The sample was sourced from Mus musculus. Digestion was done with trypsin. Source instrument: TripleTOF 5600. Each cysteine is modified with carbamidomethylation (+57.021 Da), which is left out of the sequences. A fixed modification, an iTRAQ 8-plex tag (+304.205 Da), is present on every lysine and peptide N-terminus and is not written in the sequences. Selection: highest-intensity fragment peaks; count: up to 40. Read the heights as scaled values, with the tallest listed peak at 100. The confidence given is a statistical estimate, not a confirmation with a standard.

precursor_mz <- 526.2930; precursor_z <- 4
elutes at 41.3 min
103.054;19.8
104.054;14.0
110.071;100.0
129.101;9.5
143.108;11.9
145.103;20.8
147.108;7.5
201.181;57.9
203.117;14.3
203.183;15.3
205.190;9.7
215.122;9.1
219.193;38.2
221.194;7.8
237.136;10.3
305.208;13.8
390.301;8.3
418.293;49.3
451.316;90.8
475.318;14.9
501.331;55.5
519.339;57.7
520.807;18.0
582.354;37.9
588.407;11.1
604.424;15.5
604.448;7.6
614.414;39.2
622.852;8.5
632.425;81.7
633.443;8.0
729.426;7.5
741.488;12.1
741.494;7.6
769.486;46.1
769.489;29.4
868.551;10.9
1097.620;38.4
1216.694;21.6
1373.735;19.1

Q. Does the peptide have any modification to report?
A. No reportable modification.

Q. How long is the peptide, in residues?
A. Number of residues: 13.

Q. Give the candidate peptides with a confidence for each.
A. LTLHVGDGFEFMK
How sure: confident

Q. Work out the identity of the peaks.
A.
| m/z | ion |
|---|---|
| 451.316 | y1 |
| 582.354 | y2 |
| 729.426 | y3 |
| 418.293 | b1 |
| 519.339 | b2 |
| 632.425 | b3 |
| 769.486 | b4 |
| 868.551 | b5 |
| 520.807 | b7++ |
| 1097.620 | b8 |
| 622.852 | b9++ |
| 1373.735 | b10 |
| 501.331 | b2-H2O |
| 614.414 | b3-H2O |
| 390.301 | a1 |
| 604.424 | a3 |
| 741.488 | a4 |
| 104.054 | imm M |
| 110.071 | imm H |

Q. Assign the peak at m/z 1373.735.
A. The m/z 1373.735 peak is b10, meaning the first 10 residues (LTLHVGDGFE), charge 1+.

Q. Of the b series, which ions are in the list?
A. b1, b2, b3, b4, b5, b7, b8, b9 and b10.